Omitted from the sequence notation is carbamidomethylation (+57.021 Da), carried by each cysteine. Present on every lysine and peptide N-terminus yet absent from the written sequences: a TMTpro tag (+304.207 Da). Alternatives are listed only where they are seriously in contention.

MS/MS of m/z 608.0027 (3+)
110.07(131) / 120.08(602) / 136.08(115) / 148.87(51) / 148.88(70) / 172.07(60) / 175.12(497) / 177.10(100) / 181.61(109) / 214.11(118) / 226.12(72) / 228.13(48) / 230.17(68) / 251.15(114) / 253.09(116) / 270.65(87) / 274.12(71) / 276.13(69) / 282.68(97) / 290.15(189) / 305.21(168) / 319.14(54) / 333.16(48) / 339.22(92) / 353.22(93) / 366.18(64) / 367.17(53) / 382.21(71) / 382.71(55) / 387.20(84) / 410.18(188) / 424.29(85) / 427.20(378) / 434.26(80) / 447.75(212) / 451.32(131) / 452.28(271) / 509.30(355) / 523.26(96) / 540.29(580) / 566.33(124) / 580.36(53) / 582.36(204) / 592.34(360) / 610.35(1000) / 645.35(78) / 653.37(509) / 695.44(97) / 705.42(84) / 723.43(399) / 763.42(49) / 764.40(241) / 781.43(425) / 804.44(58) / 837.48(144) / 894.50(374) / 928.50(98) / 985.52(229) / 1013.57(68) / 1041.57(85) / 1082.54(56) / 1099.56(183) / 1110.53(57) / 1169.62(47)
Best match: FGTLNGFQILHDR
Posterior probability: 0.99
PTMs: only the fixed ones
Chemical formula: C77[13C]7H129N21[15N]2O22
Calculated monoisotopic mass: 1820.9858 Da
Share of listed intensity explained: 83%
Cleavages seen: 12 of 12
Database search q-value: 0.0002
Observed mass: 1820.986 Da
Residues the ladder does not order: none
Fragment ions: {"imm. H": 110.07, "imm. F": 120.08, "NG internal": 172.07, "y1": 175.12, "y3++": 214.11, "LN internal": 228.13, "LH internal": 251.15, "HD internal": 253.09, "y4++": 270.65, "FQ internal": 276.13, "y2": 290.15, "tag ion": 305.21, "NGF internal": 319.14, "GFQ internal": 333.16, "LHD internal": 366.18, "y6-H2O++": 382.21, "y6-NH3++": 382.71, "y3-NH3": 410.18, "a1": 424.29, "y3": 427.20, "b1": 452.28, "b2": 509.30, "y4-NH3": 523.26, "y4": 540.29, "a3": 582.36, "b3-H2O": 592.34, "b3": 610.35, "y5": 653.37, "a4": 695.44, "b4-H2O": 705.42, "b4": 723.43, "y6-H2O": 763.42, "y6-NH3": 764.40, "y6": 781.43, "b5": 837.48, "b6": 894.50, "y7": 928.50, "y8": 985.52, "a7": 1013.57, "b7": 1041.57, "y9-NH3": 1082.54, "y9": 1099.56, "b8": 1169.62}

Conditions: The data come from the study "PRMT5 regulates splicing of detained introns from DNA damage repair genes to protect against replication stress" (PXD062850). Sample species: Homo sapiens. Sample details: material: Merkel cell carcinoma cells. For digestion, trypsin was used. MS2 spectra: HCD, acquired on Orbitrap Eclipse.